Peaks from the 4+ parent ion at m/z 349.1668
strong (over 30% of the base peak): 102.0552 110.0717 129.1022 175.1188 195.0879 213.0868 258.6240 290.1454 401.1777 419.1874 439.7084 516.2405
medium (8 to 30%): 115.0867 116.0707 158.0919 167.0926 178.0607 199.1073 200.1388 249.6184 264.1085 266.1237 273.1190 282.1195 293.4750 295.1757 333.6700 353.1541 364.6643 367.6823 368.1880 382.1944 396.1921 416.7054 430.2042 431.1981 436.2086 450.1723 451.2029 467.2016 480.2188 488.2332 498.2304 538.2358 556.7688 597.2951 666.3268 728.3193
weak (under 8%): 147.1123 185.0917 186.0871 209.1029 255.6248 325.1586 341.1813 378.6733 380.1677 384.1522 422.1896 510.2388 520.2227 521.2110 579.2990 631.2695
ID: SGHANAKPDPEDR
Chance of being right: 0.99
PTMs: none
Formula: C56H88N20O22
Error: -0.1 ppm
Backbone bonds with an ion: 11 of 12
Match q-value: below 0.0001
Protein match: Peptidase C14 caspase domain-containing protein (AXG93_237s1000, A0A176VKF0)
Residues: 287-299
Protein's organism: Marchantia polymorpha
Observed mass: 1392.638 Da
Order taken from the database: G2-H3
Ions assigned: 102.0552 is imm E | 110.0717 is imm H | 158.0919 is y1-NH3 | 167.0926 is int. GH-CO | 175.1188 is y1 | 185.0917 is int. PD-CO | 186.0871 is int. AN | 195.0879 is int. GH | 200.1388 is int. AK | 209.1029 is int. HA | 213.0868 is int. PD | 249.6184 is y4-H2O++ | 258.6240 is y4++ | 264.1085 is b3-H2O | 266.1237 is int. GHA | 273.1190 is y2-NH3 | 282.1195 is b3 | 290.1454 is y2 | 293.4750 is b9+++ | 325.1586 is b7-NH3++ | 333.6700 is b7++ | 341.1813 is int. KPD | 353.1541 is b4 | 364.6643 is y6++ | 380.1677 is int. GHAN | 382.1944 is b8++ | 401.1777 is y3-H2O | 419.1874 is y3 | 431.1981 is b9-NH3++ | 436.2086 is y12+++ | 439.7084 is b9++ | 450.1723 is b5-NH3 | 467.2016 is b5 | 488.2332 is b10++ | 498.2304 is y4-H2O | 510.2388 is a6 | 516.2405 is y4 | 520.2227 is b6-H2O | 521.2110 is b6-NH3 | 538.2358 is b6 | 556.7688 is y10++ | 631.2695 is y5 | 666.3268 is b7 | 728.3193 is y6

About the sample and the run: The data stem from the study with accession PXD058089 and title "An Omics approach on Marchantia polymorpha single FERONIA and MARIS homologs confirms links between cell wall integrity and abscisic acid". Taxonomy: Marchantia polymorpha. Sample details: run type: fraction series; material: thallus with rhizoids; pooled conditions: Tak-1, Tak-2, Mpfer-1, Mpmri-1; extract: strong cation exchange fractionation; fraction: SCX fraction 8. The digesting enzyme was trypsin. MS/MS on Q Exactive Plus, fragmentation by HCD.